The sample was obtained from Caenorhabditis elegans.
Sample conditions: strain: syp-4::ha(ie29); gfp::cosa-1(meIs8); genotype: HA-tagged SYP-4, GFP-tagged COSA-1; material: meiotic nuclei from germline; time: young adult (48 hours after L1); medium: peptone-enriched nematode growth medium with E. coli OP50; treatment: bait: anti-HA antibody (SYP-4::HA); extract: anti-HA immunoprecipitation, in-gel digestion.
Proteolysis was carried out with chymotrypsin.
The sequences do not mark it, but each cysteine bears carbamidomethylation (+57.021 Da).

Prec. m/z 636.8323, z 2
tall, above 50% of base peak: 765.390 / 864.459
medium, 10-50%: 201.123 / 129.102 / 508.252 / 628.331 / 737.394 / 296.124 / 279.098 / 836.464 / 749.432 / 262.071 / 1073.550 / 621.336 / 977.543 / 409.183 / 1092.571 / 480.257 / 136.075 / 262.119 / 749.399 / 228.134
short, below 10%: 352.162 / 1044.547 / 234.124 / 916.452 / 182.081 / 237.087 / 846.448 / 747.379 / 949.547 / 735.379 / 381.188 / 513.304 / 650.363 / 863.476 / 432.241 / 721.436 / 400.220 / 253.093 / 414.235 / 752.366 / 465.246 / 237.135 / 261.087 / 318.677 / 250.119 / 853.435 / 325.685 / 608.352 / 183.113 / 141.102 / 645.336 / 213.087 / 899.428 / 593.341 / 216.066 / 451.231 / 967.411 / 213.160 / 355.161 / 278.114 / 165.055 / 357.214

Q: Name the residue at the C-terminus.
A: That is tyrosine (Y).

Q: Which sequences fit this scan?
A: DIKGVDHVINY 99%

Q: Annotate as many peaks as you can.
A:
- y1, 182.081
- y2, 296.124
- y5, 645.336
- y8, 916.452
- y9, 1044.547
- b3, 357.214
- b4, 414.235
- b5, 513.304
- b6, 628.331
- b7, 765.390
- b8, 864.459
- b9, 977.543
- y2-H2O, 278.114
- y2-NH3, 279.098
- y8-NH3, 899.428
- b7-H2O, 747.379
- b8-H2O, 846.448
- a2, 201.123
- a7, 737.394
- a8, 836.464
- a9, 949.547
- VI internal, 213.160
- IN internal, 228.134
- HV internal, 237.135
- DH internal, 253.093
- VDH internal, 352.162
- KGVD internal, 400.220
- GVDH internal, 409.183
- VDHV internal, 451.231
- DHVI internal, 465.246
- imm Y, 136.075